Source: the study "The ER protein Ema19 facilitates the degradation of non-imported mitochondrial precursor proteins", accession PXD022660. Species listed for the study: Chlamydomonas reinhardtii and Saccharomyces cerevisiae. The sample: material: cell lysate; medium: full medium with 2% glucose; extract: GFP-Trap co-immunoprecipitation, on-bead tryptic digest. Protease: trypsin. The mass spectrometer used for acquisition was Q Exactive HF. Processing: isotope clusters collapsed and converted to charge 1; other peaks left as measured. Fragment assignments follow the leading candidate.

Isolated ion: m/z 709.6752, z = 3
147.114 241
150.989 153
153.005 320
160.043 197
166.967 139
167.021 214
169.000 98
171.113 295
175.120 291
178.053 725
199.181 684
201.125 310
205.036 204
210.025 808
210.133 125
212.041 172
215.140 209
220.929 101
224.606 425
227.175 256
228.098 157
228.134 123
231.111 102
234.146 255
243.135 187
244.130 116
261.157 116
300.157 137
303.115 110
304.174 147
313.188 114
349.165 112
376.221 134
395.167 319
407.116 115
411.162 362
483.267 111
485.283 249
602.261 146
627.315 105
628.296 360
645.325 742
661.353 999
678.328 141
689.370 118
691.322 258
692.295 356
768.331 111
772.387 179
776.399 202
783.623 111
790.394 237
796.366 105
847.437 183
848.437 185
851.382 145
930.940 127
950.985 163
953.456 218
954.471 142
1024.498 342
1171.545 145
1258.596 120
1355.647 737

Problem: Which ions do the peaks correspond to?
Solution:
y6: 661.35
y12: 1355.65
y9: 1024.50
b2: 171.11
y2: 234.15
y1: 147.11
y7: 790.39
y8: 953.46
y7-H2O: 772.39
internal PTTAAC(+57.02): 602.26
y12++: 678.33
internal PTT: 300.16
y11: 1258.60
internal TAA: 244.13
internal PSK: 313.19
internal AAC(+57.02): 303.12

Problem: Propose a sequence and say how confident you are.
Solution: GLPTTAAC(+57.02)PSFAYEPSKDSK
Match probability: 0.99

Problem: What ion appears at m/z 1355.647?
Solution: The m/z 1355.647 peak is y12, meaning the last 12 residues (PSFAYEPSKDSK), charge 1+.